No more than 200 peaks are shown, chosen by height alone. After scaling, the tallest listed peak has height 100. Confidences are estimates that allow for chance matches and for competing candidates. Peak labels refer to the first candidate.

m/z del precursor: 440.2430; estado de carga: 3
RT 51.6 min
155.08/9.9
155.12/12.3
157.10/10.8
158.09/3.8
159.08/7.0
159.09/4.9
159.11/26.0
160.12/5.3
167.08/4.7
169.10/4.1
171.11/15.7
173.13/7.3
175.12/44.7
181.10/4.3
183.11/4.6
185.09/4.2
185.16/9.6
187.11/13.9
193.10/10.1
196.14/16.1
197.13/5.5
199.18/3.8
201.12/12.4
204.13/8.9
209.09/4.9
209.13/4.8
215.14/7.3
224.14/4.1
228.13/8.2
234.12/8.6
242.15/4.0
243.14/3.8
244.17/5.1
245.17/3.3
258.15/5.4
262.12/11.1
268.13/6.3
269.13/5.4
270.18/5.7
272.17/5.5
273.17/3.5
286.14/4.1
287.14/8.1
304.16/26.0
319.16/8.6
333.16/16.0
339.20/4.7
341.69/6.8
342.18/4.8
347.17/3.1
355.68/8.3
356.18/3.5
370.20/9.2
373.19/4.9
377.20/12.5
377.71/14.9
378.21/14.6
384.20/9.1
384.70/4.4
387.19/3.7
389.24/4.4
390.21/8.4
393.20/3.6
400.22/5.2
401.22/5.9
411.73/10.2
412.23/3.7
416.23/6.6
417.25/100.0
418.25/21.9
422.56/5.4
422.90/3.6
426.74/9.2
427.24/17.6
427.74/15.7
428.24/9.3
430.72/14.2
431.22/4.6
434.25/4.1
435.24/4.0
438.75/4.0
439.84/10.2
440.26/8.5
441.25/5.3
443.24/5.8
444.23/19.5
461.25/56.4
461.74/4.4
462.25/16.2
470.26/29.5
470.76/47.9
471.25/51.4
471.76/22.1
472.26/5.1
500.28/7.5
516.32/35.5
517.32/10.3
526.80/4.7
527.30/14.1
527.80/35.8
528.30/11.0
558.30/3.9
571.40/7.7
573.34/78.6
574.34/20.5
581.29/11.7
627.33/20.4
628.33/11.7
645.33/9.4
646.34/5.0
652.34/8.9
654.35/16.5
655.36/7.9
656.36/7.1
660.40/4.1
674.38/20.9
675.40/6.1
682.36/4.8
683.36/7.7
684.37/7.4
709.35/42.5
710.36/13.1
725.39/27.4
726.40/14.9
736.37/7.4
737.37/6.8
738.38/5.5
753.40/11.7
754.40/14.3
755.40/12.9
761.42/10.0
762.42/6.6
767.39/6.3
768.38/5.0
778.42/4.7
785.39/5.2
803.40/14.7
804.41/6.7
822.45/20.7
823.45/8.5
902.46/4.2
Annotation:
y1: 175.12
y2: 304.16
y3: 417.25
y3++: 209.13
y4: 516.32
y5: 573.34
y6: 674.38
y7: 761.42
b2: 243.14
b3: 390.21
b4: 461.25
b5: 558.30
b6: 645.33
b8: 803.40
b9: 902.46
y1-NH3: 158.09
y2-NH3: 287.14
y3-NH3: 400.22
b3-NH3: 373.19
b4-H2O: 443.24
b4-NH3: 444.23
b6-H2O: 627.33
b8-H2O: 785.39
b8-H2O++: 393.20
internal-TGV: 258.15
internal-PST-H2O: 268.13
internal-GVI: 270.18
internal-PST: 286.14
internal-NFA: 333.16
y3 iso1: 418.25
b4 iso1: 462.25
y4 iso1: 517.32
y5 iso1: 574.34
b6-H2O iso1: 628.33
b6 iso1: 646.34
y7 iso1: 762.42
b8 iso1: 804.41
Possible peptides:
1. KNFAPSTGVIER, near certain
Modified residues: none
Elemental formula: C58H95N17O18
Calculated mass: 1317.7041 Da
Matched intensity: 38%
Bond coverage: 10 of 11
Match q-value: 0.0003
Species: Aquifex aeolicus

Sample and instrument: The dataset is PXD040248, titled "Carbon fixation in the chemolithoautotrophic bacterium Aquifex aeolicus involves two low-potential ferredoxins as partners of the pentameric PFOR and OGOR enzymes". The sample was obtained from Aquifex aeolicus. Sample details: strain: VF5; material: cells; medium: SME mineral medium with H2/CO2 and thiosulfate; time: late exponential phase; extract: soluble fraction. The sample was digested using trypsin. Spectra from Q Exactive, fragmentation method HCD.